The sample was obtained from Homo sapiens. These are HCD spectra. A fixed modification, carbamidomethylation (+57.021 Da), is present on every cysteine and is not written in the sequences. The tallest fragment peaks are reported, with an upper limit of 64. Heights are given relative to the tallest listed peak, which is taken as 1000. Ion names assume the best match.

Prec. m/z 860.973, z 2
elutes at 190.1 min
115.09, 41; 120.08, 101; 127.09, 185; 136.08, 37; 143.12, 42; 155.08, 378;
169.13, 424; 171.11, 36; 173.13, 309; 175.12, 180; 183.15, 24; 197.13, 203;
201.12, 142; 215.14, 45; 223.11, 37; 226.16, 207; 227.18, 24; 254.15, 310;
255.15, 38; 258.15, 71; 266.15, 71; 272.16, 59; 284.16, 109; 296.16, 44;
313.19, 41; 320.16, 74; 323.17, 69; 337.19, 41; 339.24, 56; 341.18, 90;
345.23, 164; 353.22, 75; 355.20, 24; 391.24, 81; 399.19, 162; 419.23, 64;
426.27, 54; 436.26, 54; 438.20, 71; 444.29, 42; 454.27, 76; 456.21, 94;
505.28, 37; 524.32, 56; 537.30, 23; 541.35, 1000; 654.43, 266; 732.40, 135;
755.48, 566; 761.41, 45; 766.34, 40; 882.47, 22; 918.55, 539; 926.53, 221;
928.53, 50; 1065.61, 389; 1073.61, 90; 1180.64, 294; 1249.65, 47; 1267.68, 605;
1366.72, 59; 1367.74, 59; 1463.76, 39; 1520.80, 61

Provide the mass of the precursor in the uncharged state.
Neutral mass: 1719.931 Da; formula: (m/z − 1.00728) × 2.

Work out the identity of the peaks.
175.12 is y1 | 345.23 is y3 | 444.29 is y4 | 541.35 is y5 | 654.43 is y6 | 755.48 is y7 | 918.55 is y8 | 1065.61 is y9 | 1180.64 is y10 | 1267.68 is y11 | 732.40 is y13^2 | 201.12 is b2 | 258.15 is b3 | 355.20 is b4 | 454.27 is b5 | 524.32 is y5-NH3 | 337.19 is b4-H2O | 436.26 is b5-H2O | 173.13 is a2 | 426.27 is a5 | 127.09 is int GP-CO | 143.12 is int LG-CO | 155.08 is int GP | 169.13 is int PV-CO | 171.11 is int LG | 197.13 is int PV | 215.14 is int TL | 254.15 is int GPV | 266.15 is int PVS-H2O | 284.16 is int PVS | 341.18 is int GPVS | 399.19 is int PVSD | 120.08 is imm F | 136.08 is imm Y

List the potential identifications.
{"SLGPVSDFYTLPVGIR": 0.99}